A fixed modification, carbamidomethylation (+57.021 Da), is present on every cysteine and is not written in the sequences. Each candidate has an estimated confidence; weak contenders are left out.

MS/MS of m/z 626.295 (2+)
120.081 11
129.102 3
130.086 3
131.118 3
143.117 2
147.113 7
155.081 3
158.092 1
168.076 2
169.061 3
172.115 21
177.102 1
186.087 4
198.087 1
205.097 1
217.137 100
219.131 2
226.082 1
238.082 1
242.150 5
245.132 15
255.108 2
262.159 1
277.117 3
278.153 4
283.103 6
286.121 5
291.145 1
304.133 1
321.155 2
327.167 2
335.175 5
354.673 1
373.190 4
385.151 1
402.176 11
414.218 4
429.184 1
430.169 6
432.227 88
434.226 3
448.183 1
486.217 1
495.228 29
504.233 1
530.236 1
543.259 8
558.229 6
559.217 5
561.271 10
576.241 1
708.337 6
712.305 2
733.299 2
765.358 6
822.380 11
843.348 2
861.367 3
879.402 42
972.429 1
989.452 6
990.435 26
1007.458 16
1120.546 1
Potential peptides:
1. MIQGGGFEPGMK - 0.99
Mods: none | Chemical formula: C54H86N14O16S2 | Monoisotopic mass: 1250.5788 Da | Bond coverage: 11 of 11 | Precursor neutral mass: 1250.575 Da | Specificity: one end was not made by the enzyme
Interpreted peaks:
120.081 imm F
129.102 y1-H2O
130.086 y1-NH3
147.113 y1
155.081 internal PG
158.092 internal QG-CO
177.102 internal GF-CO
186.087 internal QG
205.097 internal GF
217.137 a2
242.150 internal IQ
245.132 b2
277.117 internal FE
278.153 y2
286.121 internal PGM
335.175 y3
354.673 y6²⁺
373.190 b3
414.218 y4-H2O
432.227 y4
495.228 y10-H2O²⁺
504.233 y10²⁺
543.259 y5-H2O
561.271 y5
708.337 y6
765.358 y7
822.380 y8
879.402 y9
989.452 y10-H2O
990.435 y10-NH3
1007.458 y10
1120.546 y11

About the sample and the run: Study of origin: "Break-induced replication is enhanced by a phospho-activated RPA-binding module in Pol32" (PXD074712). Species in the dataset: Escherichia coli and Saccharomyces cerevisiae. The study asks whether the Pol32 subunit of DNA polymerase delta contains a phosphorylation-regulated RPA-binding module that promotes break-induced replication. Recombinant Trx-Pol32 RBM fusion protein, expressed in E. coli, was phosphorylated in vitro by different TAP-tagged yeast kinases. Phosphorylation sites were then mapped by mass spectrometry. Sample conditions: material: recombinant Trx-Pol32 RBM (aa 248-264) fusion protein expressed in E. coli; treatment: in vitro kinase reaction with TAP-tagged Rim11. Enzyme used for proteolysis: trypsin. Spectra were acquired by HCD fragmentation; the instrument was Orbitrap Exploris 480.